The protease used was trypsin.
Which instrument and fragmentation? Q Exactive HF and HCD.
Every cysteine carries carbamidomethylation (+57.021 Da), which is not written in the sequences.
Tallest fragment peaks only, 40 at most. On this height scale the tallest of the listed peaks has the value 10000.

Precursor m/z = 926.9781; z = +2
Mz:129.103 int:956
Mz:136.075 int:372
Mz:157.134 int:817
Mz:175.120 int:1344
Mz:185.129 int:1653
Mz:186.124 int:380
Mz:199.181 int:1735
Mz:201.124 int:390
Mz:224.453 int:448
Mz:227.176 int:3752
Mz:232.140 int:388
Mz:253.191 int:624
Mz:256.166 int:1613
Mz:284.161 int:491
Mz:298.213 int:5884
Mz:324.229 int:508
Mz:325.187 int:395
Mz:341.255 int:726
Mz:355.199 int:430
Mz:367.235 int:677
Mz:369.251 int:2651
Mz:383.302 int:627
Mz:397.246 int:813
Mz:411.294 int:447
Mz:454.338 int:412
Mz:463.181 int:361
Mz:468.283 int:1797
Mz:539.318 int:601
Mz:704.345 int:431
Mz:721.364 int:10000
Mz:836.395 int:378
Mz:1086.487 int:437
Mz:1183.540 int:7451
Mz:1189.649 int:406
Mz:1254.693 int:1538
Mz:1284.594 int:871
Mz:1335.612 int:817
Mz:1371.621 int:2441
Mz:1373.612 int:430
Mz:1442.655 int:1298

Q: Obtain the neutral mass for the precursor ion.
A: Evaluating 2 × (m/z − 1.00728) gives 1851.942 Da.

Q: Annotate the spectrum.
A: 175.12 -> y1, 232.14 -> y2, 721.36 -> y7, 836.40 -> y8, 1086.49 -> y10, 1183.54 -> y11, 1284.59 -> y12, 1371.62 -> y13, 1442.66 -> y14, 227.18 -> b2, 298.21 -> b3, 411.29 -> b4, 199.18 -> a2, 383.30 -> a4, 157.13 -> internal LA-CO, 185.13 -> internal LA, 256.17 -> internal ALA, 369.25 -> internal LALA, 463.18 -> internal PSYD, 136.08 -> imm Y

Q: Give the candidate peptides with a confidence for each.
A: {"ILALASTPSYDPSSFAGR": "99%"}

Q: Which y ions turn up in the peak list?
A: y1, y2, y7, y8, y10, y11, y12, y13 and y14.

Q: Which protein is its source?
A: Penicillin-binding transpeptidase domain-containing protein (OGH68_18770, A0ABY6I9C5), residues 168 to 185.

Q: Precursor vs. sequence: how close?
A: A theoretical m/z of 926.9756 puts the error at +2.7 ppm.

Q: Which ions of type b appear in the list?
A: b2, b3 and b4.